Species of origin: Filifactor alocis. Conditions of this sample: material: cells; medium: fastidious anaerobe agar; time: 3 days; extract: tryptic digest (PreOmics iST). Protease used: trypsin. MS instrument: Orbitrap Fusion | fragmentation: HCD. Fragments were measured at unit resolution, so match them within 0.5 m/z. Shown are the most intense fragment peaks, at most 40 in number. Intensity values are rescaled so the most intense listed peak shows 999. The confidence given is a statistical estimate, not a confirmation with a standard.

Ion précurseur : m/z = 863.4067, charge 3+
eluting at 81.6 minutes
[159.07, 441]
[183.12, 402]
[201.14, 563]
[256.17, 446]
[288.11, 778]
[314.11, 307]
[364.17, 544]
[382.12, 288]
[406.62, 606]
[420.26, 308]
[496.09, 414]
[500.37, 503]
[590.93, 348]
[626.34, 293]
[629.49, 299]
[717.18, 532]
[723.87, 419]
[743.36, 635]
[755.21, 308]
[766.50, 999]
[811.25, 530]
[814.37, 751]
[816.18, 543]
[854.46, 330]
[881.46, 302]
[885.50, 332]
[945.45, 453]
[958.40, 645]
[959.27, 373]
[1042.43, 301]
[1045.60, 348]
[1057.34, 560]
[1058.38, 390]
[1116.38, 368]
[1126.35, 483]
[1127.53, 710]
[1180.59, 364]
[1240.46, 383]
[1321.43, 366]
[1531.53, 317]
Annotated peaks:
| m/z | ion |
|---|---|
| 288.11 | y2 |
| 314.11 | b4 |
| 496.09 | b6-17 |
| 626.34 | b7 |
| 766.50 | y13^2+ |
| 811.25 | y7 |
| 816.18 | y14^2+ or b16^2+ |
| 958.40 | y8 |
| 959.27 | y8 isotope |
| 1057.34 | b11 |
| 1058.38 | b11 isotope |
| 1321.43 | y11 |
| 1531.53 | y13 |
Proposed sequence: QGGAQAINAM(ox)VPLSEM(ox)FGYSTDLR
Conf.: 90%
Could also be: none found
Elemental formula: C110H174N30O38S2 | Calculated monoisotopic mass: 2587.2047 Da | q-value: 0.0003 | Protein's organism: Filifactor alocis | Observed mass: 2587.198 Da